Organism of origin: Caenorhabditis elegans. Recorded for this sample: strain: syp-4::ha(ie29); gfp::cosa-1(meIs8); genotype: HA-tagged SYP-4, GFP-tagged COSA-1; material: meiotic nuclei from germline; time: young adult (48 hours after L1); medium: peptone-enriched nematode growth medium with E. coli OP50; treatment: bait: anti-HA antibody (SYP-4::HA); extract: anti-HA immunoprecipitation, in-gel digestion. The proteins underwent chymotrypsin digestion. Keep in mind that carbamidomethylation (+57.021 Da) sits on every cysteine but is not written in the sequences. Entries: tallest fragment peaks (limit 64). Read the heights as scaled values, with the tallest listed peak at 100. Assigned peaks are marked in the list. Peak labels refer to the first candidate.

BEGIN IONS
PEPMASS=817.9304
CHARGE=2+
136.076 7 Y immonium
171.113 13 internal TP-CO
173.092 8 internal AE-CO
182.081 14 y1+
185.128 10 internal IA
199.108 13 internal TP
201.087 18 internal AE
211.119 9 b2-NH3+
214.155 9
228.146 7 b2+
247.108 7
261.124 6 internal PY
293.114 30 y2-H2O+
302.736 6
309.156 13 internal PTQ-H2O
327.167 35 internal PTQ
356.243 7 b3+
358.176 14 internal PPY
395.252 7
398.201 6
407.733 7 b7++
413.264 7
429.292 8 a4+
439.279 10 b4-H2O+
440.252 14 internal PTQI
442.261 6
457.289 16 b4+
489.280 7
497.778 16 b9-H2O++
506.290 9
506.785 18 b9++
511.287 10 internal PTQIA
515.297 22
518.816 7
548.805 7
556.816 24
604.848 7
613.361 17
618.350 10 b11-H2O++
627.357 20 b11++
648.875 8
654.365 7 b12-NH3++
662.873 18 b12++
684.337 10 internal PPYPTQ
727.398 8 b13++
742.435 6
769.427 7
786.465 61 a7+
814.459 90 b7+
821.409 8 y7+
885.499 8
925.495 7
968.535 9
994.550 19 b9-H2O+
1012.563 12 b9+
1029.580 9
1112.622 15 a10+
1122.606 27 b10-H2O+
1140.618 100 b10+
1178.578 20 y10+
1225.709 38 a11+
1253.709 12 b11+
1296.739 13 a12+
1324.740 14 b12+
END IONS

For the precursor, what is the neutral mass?
Multiplying (m/z − 1.00728) by 2 gives a neutral mass of 1633.846 Da.

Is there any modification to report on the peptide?
Modifications to report: none.

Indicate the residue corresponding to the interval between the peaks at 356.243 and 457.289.
The gap equals 101.046 and corresponds to threonine (T), which has a residue mass of 101.048.

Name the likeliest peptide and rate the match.
#1 ARKTPPYPTQIAEY - 0.99

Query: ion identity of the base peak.
The peak at m/z 1140.618 belongs to b10+, i.e. the first 10 residues (ARKTPPYPTQ), charge 1+.

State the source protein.
ATP-dependent Clp protease ATP-binding subunit clpX-like, mitochondrial (CELE_D2030.2, P90788), residues 123 to 136.

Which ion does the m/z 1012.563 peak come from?
At m/z 1012.563 the ion is b9+, which denotes the first 9 residues (ARKTPPYPT), charge 1+.

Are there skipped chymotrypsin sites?
It has none.